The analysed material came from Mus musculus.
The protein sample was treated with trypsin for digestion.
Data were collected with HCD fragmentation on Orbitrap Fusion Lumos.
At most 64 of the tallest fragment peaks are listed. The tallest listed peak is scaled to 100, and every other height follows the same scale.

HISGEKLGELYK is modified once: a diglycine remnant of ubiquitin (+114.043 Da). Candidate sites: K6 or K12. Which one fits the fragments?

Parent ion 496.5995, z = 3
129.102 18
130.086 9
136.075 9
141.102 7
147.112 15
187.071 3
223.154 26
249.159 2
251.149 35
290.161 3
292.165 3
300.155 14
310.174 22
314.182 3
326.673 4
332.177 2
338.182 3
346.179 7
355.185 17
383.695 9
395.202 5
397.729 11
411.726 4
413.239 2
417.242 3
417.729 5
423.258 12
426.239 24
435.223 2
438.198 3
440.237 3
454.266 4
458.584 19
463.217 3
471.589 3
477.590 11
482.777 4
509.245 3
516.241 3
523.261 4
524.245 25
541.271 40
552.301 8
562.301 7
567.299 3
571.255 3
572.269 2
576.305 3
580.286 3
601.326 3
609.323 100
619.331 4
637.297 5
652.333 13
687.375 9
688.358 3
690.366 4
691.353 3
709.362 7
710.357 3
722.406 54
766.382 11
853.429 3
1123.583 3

Putting the modification on K6 matches y2 at 310.174, y5 at 609.323 and y6 at 722.406; putting it on K12 does not. Modified at K6: HISGEK[GG]LGELYK.

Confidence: 0.99
Fragment annotation:
129.102,y1-H2O
130.086,y1-NH3
136.075,Y immonium
147.112,y1
187.071,internal GE
223.154,a2
251.149,b2
292.165,y2-H2O
300.155,internal LGE
310.174,y2
338.182,b3
383.695,b6^2
395.202,b4
413.239,internal LGEL
423.258,y3
440.237,b7^2
463.217,internal GELY
482.777,y7^2
516.241,internal SGEK[GG]
524.245,b5
552.301,y4
567.299,y9-NH3^2
609.323,y5
722.406,y6
766.382,b6